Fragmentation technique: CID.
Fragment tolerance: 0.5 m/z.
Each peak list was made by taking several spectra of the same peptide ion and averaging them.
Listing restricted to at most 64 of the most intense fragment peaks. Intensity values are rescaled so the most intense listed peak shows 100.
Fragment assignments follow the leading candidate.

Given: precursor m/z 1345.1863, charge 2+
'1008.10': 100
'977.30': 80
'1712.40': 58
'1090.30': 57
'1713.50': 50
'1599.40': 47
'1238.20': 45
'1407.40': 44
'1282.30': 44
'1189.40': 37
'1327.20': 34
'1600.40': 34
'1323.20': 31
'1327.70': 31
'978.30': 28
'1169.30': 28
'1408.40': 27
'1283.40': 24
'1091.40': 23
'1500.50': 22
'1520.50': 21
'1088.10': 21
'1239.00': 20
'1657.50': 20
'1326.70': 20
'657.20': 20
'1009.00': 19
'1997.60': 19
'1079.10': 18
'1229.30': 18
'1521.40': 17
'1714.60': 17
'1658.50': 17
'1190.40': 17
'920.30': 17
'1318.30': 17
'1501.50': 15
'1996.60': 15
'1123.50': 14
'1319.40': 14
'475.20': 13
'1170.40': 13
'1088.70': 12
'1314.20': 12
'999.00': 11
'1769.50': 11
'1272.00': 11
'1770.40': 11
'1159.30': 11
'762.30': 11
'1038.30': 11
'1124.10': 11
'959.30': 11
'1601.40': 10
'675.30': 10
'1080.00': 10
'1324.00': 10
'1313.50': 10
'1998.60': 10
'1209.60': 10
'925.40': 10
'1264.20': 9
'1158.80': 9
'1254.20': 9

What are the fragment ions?
475.20: y4 | 762.30: y7 +SAE | 920.30: y9 +GT | 977.30: y10 +G | 1090.30: y11 +I | 1189.40: y12 +V | 1407.40: y14 +AF | 1520.50: y15 +I | 1657.50: y16 +H | 1088.10: y20 2+ | 1123.50: y21 2+ +A | 1209.60: y23 2+ +TA | 1238.20: y24 2+ +G | 1169.30: b11 | 1282.30: b12 +I | 1500.50: b14 +AF | 1599.40: b15 +V | 1712.40: b16 +I | 1769.50: b17 +G | 1272.00: b25 2+ | 1264.20: b12-H2O | 1996.60: b20-H2O | 1254.20: a12 | 657.20: b7-H2O or y6-H2O | 675.30: y6 or b7 | 959.30: y18 2+ or y10-H2O | 1008.10: y19 2+ or b20 2+ | 978.30: y10 M+1 | 1091.40: y11 M+1 | 1170.40: b11 M+1 | 1190.40: y12 M+1 | 1283.40: b12 M+1 | 1408.40: y14 M+1 | 1501.50: b14 M+1 | 1521.40: y15 M+1 | 1600.40: b15 M+1 | 1658.50: y16 M+1 | 1713.50: b16 M+1 | 1770.40: b17 M+1 | 1997.60: b20-H2O M+1

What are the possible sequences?
TLGTAAC(+57.02)PPYHIAFVIGGTSAETNLK [0.99]

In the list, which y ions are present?
y4, y7, y9, y10, y11, y12, y14, y15, y16, y20, y21, y23 and y24.

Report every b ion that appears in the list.
b11, b12, b14, b15, b16, b17 and b25.